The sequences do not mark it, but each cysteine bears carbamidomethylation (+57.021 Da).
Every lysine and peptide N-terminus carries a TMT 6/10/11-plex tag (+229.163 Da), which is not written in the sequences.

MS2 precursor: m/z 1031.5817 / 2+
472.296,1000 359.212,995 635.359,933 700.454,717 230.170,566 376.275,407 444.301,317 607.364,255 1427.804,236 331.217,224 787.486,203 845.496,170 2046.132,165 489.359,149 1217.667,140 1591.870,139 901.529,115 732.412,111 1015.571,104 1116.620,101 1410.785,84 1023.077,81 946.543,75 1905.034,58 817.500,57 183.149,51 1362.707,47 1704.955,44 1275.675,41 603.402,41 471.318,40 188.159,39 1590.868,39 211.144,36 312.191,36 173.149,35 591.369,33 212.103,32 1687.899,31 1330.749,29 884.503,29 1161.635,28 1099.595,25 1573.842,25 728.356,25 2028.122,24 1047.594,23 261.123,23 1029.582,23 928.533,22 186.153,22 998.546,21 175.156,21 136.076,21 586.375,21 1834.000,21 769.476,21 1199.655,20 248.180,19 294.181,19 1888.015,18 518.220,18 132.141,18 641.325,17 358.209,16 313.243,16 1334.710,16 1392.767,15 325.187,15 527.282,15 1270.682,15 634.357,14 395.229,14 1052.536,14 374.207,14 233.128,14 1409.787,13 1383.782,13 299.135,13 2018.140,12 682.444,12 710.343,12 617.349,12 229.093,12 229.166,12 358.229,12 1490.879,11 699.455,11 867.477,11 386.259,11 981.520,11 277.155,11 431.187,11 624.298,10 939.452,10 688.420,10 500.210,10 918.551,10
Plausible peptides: {"EIYPITTNNSPNLK": "99%"}
Formula: C87[13C]8H154N20[15N]2O28; Theoretical neutral mass: 2061.1512 Da; Precursor mass error: -1.1 ppm; Matched intensity: 88%; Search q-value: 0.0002; Observed mass: 2061.149 Da; Order taken from the database: none
Explained peaks:
  136.076 imm. Y
  183.149 PI-CO internal
  211.144 PI internal
  212.103 PN internal
  229.093 NN internal
  230.170 whole tag
  233.128 YP-CO internal
  261.123 YP internal
  277.155 IY internal
  294.181 PIT-H2O internal
  299.135 NSP internal
  312.191 PIT internal
  325.187 PNL internal
  331.217 a1
  359.212 b1
  374.207 IYP internal
  376.275 y1
  431.187 TTNN internal
  444.301 a2
  472.296 b2
  489.359 y2
  527.282 PITTN internal
  586.375 y3-NH3
  603.402 y3
  607.364 a3
  617.349 b3-H2O
  635.359 b3
  641.325 PITTNN internal
  682.444 y4-H2O
  700.454 y4
  732.412 b4
  769.476 y5-H2O
  787.486 y5
  817.500 a5
  845.496 b5
  884.503 y6-NH3
  901.529 y6
  918.551 a6
  928.533 b6-H2O
  946.543 b6
  998.546 y7-NH3
  1015.571 y7
  1023.077 parent-NH3++
  1029.582 b7-H2O
  1047.594 b7
  1099.595 y8-NH3
  1116.620 y8
  1161.635 b8
  1199.655 y9-H2O
  1217.667 y9
  1275.675 b9
  1330.749 y10
  1334.710 a10
  1362.707 b10
  1409.787 y11-H2O
  1410.785 y11-NH3
  1427.804 y11
  1573.842 y12-NH3
  1590.868 y12

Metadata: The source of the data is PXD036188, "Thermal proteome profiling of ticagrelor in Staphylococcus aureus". Biological source: Staphylococcus aureus. Recorded for this sample: tmt mix: ticagrelor doses and temperatures (2D thermal proteome profiling). Peptides were produced with trypsin as the protease. Tandem mass spectra were obtained on Q Exactive.